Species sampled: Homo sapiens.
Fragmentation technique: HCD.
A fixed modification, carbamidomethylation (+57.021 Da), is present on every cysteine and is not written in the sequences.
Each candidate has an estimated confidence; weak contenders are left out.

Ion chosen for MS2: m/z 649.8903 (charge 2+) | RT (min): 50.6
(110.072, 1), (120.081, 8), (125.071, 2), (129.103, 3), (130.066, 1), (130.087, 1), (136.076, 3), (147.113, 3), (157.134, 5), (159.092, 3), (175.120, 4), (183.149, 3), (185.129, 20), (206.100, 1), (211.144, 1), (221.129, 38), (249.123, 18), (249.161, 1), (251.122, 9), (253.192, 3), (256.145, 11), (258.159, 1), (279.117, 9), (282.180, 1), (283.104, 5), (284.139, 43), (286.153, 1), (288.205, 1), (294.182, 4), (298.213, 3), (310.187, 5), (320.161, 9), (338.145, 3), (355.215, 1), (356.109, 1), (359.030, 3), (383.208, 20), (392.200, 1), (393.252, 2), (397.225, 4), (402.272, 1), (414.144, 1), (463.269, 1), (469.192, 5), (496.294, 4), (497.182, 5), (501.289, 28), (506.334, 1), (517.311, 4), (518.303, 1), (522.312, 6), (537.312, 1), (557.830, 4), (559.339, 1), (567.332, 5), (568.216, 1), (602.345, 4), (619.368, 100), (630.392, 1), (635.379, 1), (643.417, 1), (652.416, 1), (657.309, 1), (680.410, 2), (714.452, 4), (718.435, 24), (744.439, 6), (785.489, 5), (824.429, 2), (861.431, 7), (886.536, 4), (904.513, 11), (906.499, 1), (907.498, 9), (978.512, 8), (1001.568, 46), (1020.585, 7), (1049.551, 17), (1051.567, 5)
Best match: LALPWVPPHLR
How sure: 99%
Mods: none | Monoisotopic mass: 1297.7659 Da | Error: +0.1 ppm | Matched intensity: 61% | Backbone bonds with an ion: 8 of 10 | Protein match: Coiled-coil domain-containing protein 22 (CCDC22, O60826) | Residues: 138-148 | Neutral mass: 1297.766 Da | Order not shown by the fragments: L1-A2, P8-H9
Fragment annotation: 175.12 y1 | 288.21 y2 | 522.31 y4 | 619.37 y5 | 310.19 y5++ | 718.44 y6 | 904.51 y7 | 1001.57 y8 | 501.29 y8++ | 557.83 y9++ | 185.13 b2 | 298.21 b3 | 680.41 b6 | 602.35 y5-NH3 | 157.13 a2 | 652.42 a6 | 183.15 internal LP-CO | 211.14 internal LP | 256.15 internal PW-CO | 258.16 internal WV-CO | 282.18 internal ALP | 284.14 internal PW | 286.15 internal WV | 294.18 internal VPP | 383.21 internal PWV | 397.23 internal LPW | 496.29 internal LPWV | 110.07 imm. H | 159.09 imm. W